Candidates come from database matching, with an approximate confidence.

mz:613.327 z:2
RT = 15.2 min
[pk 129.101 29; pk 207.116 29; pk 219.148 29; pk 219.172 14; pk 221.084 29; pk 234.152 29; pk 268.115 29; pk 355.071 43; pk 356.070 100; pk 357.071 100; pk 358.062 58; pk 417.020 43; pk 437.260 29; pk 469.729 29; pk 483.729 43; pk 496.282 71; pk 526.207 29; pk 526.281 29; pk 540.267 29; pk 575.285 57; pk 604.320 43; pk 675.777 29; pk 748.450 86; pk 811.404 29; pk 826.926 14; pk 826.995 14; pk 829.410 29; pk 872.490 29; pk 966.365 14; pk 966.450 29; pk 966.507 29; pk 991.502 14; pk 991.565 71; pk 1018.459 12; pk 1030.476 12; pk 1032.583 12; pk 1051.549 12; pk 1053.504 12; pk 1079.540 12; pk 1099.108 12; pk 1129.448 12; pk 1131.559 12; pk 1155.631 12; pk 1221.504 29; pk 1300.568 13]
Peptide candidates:
1. AYGWHTIHIK (90%)
Bond coverage: 5 of 9
Observed mass: 1224.639 Da
Fragment annotation: 129.10 is y1-18, 207.12 is a2, 483.73 is b8^2, 496.28 is y8^2, 540.27 is b9^2, 604.32 is precursor-18^2, 748.45 is y6, 811.40 is b7-18, 829.41 is b7, 966.45 is b8, 991.57 is y8, 1051.55 is a9, 1079.54 is b9

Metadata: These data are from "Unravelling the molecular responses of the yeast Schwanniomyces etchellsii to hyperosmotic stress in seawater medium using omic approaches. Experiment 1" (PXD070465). Sample details: organism: Schwanniomyces etchellsii; strain: CECT 11406; material: yeast cells. For digestion, trypsin was used. Tandem mass spectra were obtained on TripleTOF 6600+.